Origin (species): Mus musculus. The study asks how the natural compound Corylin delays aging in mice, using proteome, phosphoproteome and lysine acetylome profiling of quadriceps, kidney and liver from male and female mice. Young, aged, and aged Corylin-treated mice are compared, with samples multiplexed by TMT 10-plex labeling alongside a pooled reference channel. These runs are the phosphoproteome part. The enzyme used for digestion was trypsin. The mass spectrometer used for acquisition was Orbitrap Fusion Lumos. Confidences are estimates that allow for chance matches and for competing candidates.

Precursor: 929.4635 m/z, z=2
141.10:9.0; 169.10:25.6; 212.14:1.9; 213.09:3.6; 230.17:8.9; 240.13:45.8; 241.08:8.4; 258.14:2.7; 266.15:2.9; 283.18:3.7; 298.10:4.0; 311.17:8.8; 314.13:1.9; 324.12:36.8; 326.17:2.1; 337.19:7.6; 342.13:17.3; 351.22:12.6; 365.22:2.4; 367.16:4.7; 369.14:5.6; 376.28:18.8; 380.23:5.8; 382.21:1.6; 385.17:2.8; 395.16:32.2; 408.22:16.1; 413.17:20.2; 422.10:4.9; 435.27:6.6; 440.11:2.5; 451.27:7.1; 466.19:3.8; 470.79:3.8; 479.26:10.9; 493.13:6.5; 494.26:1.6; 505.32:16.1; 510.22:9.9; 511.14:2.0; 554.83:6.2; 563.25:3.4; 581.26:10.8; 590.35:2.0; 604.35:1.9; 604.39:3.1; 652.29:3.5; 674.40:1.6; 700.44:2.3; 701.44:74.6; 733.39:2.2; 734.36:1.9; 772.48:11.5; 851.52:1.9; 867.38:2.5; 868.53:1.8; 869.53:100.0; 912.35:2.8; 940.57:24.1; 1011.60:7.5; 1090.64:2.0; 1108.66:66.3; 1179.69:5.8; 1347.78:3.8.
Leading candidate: [Acetyl]-S[Phospho]ETAPAAPAAPAPVEK[TMT6plex]
Probability correct: 85%
Other possibilities: [Acetyl]-SET[Phospho]APAAPAAPAPVEK[TMT6plex] - 10%
Positional isomers that this scan does not fully resolve.
Mods: acetylation on the N-terminus, phosphorylation on S1 and a TMT 6/10/11-plex tag on K16 | Matched intensity: 78% | Bond coverage: 12 of 15 | Protein's organism: Mus musculus | Order not shown by the fragments: S1-T3, P5-A6
Peak labels (first sequence): 376.28: y1, 505.32: y2, 604.39: y3, 701.44: y4, 772.48: y5, 869.53: y6, 940.57: y7, 1011.60: y8, 1108.66: y9, 554.83: y9²⁺, 1179.69: y10, 590.35: y10²⁺, 1347.78: y12, 674.40: y12²⁺, 440.11: b3, 511.14: b4, 851.52: y6-H2O, 1090.64: y9-H2O, 241.08: b2-H3PO4, 342.13: b3-H3PO4, 422.10: b3-H2O, 413.17: b4-H3PO4, 493.13: b4-H2O, 510.22: b5-H3PO4, 581.26: b6-H3PO4, 652.29: b7-H3PO4, 141.10: int(AP-CO), 169.10: int(AP), 240.13: int(APA), 266.15: int(PAP), 311.17: int(APAA), 326.17: int(PVE), 337.19: int(PAAP), 365.22: int(PAPV), 408.22: int(PAAPA), 479.26: int(PAAPAA), 494.26: int(PAPVE), 230.17: intact tag